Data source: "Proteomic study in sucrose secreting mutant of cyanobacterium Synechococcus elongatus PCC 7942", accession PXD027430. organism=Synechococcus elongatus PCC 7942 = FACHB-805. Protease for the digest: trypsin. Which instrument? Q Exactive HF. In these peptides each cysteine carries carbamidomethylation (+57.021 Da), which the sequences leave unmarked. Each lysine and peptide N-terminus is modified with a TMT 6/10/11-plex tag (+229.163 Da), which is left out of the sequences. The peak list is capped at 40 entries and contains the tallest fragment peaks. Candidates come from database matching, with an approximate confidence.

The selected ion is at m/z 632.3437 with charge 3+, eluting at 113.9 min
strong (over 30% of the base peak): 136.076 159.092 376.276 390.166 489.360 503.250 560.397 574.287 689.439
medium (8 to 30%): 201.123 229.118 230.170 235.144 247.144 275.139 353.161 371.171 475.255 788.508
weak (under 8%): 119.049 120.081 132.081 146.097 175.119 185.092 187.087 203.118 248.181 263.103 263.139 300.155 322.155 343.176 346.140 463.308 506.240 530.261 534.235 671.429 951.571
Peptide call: DLNM[Oxidation]DCIVAEIK [0.85]
Modifications: oxidation on M4
Monoisotopic mass: 1893.9946 Da
Backbone bonds with an ion: 4 of 11
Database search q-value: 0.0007
Order taken from the database: D1-I7, A9-E10
Assignments:
230.17: tag ion
300.16: int VAE
376.28: y1
489.36: y2
671.43: y4-H2O
689.44: y4
788.51: y5